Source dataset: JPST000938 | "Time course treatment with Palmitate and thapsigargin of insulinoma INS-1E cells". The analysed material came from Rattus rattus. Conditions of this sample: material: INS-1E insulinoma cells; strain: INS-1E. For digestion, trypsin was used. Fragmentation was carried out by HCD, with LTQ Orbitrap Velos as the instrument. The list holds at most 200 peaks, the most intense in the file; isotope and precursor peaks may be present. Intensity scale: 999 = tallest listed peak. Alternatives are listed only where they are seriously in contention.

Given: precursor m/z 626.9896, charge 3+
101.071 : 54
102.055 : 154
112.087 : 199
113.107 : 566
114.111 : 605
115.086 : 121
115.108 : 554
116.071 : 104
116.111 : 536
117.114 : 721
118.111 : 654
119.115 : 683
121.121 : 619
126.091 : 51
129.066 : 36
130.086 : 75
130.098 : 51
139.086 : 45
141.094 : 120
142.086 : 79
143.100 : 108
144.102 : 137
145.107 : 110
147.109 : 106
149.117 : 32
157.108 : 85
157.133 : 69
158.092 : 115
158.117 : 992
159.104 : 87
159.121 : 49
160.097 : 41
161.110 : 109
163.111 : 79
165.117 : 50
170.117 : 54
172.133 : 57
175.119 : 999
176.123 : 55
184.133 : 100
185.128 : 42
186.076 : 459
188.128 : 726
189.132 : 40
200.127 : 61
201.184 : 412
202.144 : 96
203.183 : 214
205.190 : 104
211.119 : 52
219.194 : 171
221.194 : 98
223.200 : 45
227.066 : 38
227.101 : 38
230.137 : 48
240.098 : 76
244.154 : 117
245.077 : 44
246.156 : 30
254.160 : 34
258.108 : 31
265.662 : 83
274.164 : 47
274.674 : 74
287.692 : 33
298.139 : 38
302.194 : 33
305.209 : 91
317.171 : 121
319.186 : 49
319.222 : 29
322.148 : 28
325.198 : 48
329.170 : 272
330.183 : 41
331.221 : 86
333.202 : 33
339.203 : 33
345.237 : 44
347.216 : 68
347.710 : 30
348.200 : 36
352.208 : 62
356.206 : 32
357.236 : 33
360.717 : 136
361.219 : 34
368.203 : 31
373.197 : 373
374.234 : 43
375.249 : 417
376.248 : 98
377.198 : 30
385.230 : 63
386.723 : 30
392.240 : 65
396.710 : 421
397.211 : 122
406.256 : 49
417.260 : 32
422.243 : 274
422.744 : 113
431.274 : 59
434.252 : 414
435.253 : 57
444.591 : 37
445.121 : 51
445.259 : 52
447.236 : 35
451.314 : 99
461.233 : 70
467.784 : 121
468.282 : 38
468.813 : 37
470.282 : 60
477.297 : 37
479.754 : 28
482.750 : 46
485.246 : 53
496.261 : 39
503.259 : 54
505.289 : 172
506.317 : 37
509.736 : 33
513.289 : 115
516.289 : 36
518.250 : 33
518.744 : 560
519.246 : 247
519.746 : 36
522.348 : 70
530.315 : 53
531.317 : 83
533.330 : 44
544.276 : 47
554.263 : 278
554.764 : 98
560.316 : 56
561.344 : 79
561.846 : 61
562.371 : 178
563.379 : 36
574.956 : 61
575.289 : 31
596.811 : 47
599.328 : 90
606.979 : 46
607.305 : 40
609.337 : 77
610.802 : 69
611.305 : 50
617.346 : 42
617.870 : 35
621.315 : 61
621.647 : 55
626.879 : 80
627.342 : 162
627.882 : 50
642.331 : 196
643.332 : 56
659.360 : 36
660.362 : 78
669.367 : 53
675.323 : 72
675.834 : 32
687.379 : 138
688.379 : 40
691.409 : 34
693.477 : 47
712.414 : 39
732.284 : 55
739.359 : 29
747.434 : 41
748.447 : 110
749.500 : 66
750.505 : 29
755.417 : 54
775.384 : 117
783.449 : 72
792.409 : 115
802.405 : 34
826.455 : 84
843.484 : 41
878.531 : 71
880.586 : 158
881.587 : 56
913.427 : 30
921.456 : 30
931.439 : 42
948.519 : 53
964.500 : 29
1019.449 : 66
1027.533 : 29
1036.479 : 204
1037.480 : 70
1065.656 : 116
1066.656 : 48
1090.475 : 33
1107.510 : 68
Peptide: [iTRAQ8plex]-SREDEDALEQARR
Probability correct: 99%
Modified residues: an iTRAQ 8-plex tag on the N-terminus
Formula: C68[13C]7H127N26[15N]O29
Calculated mass: 1877.9498 Da
Error: -1.5 ppm
Intensity explained: 48%
Bond coverage: 12 of 12
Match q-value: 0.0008
Source protein: Bromodomain containing 4 (Brd4, D3ZGX8)
Protein positions: 1518-1530
Precursor neutral mass: 1877.947 Da
Assignments: y1 at 175.119; y2 at 331.221; y4 at 530.315; y4²⁺ at 265.662; y5 at 659.360; y5²⁺ at 330.183; y6²⁺ at 386.723; y7 at 843.484; y7²⁺ at 422.243; y8²⁺ at 479.754; y9²⁺ at 544.276; b1 at 392.240; b2²⁺ at 274.674; b3²⁺ at 339.203; b4 at 792.409; b4²⁺ at 396.710; b5 at 921.456; b5²⁺ at 461.233; b6 at 1036.479; b6²⁺ at 518.744; b7 at 1107.510; b7²⁺ at 554.263; b8²⁺ at 610.802; b9²⁺ at 675.323; b10²⁺ at 739.359; y1-H2O at 157.108; y1-NH3 at 158.092; y3-NH3 at 385.230; y4-NH3 at 513.289; y5-NH3 at 642.331; y6-NH3 at 755.417; y7-NH3 at 826.455; b2-NH3 at 531.317; b3-NH3 at 660.362; b4-NH3 at 775.384; b6-NH3 at 1019.449; b6-H2O²⁺ at 509.736; b7-NH3 at 1090.475; parent-NH3³⁺ at 621.315; int(QAR) at 356.206; int(EQAR) at 485.246; Imm-Q at 101.071; Imm-E at 102.055; Imm-R-NH3 at 112.087; tag ion at 305.209; reporter at 113.107; reporter at 114.111; reporter at 115.108; reporter at 116.111; reporter at 117.114; reporter at 118.111; reporter at 119.115; reporter at 121.121; y1 M+1 at 176.123; b4²⁺ M+1 at 397.211; y7²⁺ M+1 at 422.744; b6²⁺ M+1 at 519.246; b6²⁺ M+2 at 519.746; b7²⁺ M+1 at 554.764; b8²⁺ M+1 at 611.305; parent-NH3³⁺ M+1 at 621.647; y5-NH3 M+1 at 643.332; b9²⁺ M+1 at 675.834; b6 M+1 at 1037.480